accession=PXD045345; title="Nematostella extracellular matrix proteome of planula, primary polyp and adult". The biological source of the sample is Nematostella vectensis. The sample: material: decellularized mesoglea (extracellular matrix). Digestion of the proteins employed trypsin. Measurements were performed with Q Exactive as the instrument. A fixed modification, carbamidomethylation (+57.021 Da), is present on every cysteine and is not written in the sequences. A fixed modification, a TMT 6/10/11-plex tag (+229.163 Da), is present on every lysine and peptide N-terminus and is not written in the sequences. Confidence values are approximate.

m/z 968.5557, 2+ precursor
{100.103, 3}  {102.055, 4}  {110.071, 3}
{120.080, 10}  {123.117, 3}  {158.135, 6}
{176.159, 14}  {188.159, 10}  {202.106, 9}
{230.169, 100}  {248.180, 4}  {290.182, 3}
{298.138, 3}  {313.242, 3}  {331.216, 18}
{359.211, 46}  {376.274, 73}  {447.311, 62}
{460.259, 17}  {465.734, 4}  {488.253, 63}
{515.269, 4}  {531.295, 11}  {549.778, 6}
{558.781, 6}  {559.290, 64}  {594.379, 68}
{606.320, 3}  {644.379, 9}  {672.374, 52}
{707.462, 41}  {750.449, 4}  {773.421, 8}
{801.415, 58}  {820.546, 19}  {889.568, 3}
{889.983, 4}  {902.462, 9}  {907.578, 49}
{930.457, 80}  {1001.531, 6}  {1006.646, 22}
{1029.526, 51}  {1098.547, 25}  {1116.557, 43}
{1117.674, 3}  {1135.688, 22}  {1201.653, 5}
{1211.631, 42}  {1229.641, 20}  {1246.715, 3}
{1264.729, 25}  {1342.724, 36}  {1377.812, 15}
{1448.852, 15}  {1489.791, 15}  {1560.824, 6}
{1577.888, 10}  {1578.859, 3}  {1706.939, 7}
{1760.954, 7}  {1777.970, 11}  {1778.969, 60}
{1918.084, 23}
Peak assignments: y1 376.274, y2 447.311, y3 594.379, y4 707.462, y5 820.546, y6 907.578, y7 1006.646, y8 1135.688, y9 1264.729, y10 1377.812, y11 1448.852, y12 1577.888, b1 359.211, b2 488.253, b3 559.290, b4 672.374, b5 801.415, b6 930.457, b7 1029.526, b8 1116.557, b9 1229.641, b10 1342.724, b11 1489.791, b12 1560.824, y6-H2O 889.568, y8-H2O 1117.674, y9-H2O 1246.715, b8-H2O 1098.547, b9-H2O 1211.631, a1 331.216, a2 460.259, a3 531.295, a4 644.379, a5 773.421, a6 902.462, a7 1001.531, a9 1201.653, imm(E) 102.055, imm(F) 120.080, cleaved tag 230.169
Candidate peptides:
  EEALEEVSLLFAK (almost certain, 99%)
PTMs: only the fixed ones
Error: -0.1 ppm
Bonds covered: 12 of 12
Protein: Small ribosomal subunit protein mS23 conserved domain-containing protein (NEMVEDRAFT_v1g244775, A7SET5)
Position in protein: 524-536
Taxon: Nematostella vectensis
Observed mass: 1935.097 Da
Peptide ends: one end was not made by the enzyme
Residues whose order the peaks leave open: none